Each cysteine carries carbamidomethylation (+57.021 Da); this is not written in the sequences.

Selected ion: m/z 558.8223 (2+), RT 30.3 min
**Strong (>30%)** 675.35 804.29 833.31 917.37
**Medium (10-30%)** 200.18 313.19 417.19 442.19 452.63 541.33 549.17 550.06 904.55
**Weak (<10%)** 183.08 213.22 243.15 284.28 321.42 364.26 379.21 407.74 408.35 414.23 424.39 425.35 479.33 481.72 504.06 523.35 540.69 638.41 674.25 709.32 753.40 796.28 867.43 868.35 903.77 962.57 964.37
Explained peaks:
b2-NH3: 183.08
b2: 200.18
b3: 313.19
y3: 321.42
y4: 408.35
a4: 414.23
b4-NH3: 425.35
b4: 442.19
y5: 479.33
y10++: 523.35
prec-H2O++: 550.06
b6: 638.41
y7: 675.35
b7: 709.32
b8: 796.28
y8: 804.29
y9: 917.37
b10: 964.37
Suggested sequence: AQLEPVASPAK[Label:13C(6)]
Chance of being right: 0.99
Could also be: n/a
Modifications: a heavy SILAC label on K11
Chemical formula: C43[13C]6H83N13O16
Calculated mass: 1115.6282 Da
Intensity explained: 67%
Organism: Mus musculus

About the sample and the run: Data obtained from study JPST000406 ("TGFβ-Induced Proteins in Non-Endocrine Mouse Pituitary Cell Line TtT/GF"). Material from Mus musculus was analysed. Digestion: trypsin. The data come from LTQ Orbitrap. Fragment tolerance: 0.5 m/z.